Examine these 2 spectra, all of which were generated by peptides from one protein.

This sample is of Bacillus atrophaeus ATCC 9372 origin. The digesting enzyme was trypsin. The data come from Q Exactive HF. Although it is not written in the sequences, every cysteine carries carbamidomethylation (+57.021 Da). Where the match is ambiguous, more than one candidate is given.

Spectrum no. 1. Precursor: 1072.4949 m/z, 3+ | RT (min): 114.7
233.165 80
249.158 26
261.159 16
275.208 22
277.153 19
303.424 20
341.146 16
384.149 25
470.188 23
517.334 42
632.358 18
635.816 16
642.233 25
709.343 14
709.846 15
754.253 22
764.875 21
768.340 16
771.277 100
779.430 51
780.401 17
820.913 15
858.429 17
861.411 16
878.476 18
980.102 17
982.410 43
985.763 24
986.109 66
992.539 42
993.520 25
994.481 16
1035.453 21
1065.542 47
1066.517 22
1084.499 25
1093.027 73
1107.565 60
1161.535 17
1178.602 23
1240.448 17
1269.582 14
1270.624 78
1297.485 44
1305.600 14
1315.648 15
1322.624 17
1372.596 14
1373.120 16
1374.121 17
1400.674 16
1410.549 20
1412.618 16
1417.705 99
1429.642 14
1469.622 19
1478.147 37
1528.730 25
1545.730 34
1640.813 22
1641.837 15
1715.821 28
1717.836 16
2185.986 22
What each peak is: y2 = 275.208, y4 = 517.334, y5 = 632.358, y6 = 779.430, y8 = 992.539, y9 = 1107.565, y10 = 1270.624, y10²⁺ = 635.816, y11 = 1417.705, y11²⁺ = 709.343, y12 = 1545.730, y14²⁺ = 858.429, y18²⁺ = 1093.027, y23²⁺ = 1372.596, y24²⁺ = 1429.642, y25²⁺ = 1478.147, b2 = 261.159, y11-NH3 = 1400.674, y12-NH3 = 1528.730, y12-NH3²⁺ = 764.875, y13-H2O = 1640.813, y13-NH3 = 1641.837, y13-H2O²⁺ = 820.913, y18-NH3²⁺ = 1084.499, y25-NH3²⁺ = 1469.622, a2 = 233.165, internal-EPN = 341.146, internal-PNGD = 384.149, internal-EEPN = 470.188, internal-PNGDEE = 642.233, y11²⁺ 13C = 709.846
Plausible peptides:
1) IFPNGDEEEPNEEGLQFYDNVFDELKK (very high, 99%)

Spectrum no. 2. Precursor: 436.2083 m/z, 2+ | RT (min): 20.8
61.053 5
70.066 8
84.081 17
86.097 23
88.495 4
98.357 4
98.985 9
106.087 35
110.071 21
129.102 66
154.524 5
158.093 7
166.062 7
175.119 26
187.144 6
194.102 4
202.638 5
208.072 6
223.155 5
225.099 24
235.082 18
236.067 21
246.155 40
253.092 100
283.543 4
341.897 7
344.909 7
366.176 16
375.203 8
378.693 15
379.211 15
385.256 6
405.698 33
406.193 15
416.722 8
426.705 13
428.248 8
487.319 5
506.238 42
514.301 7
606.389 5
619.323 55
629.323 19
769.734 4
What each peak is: y1 = 175.119, y2 = 246.155, y3 = 375.203, y4 = 506.238, y5 = 619.323, y6²⁺ = 378.693, b2 = 253.092, b3 = 366.176, y1-NH3 = 158.093, b2-H2O = 235.082, a2 = 225.099, imm(L/I) = 86.097, imm(H) = 110.071
Plausible peptides:
1) DHLMEAR (very high, 99%)

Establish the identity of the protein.
Aryl-phospho-beta-d-glucosidase (BATR1942_17655, A0ABN3ZHN1).

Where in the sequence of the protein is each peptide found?
IFPNGDEEEPNEEGLQFYDNVFDELKK (92-118), DHLMEAR (394-400).

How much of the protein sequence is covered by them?
That is 34 of 469 residues, so 7%.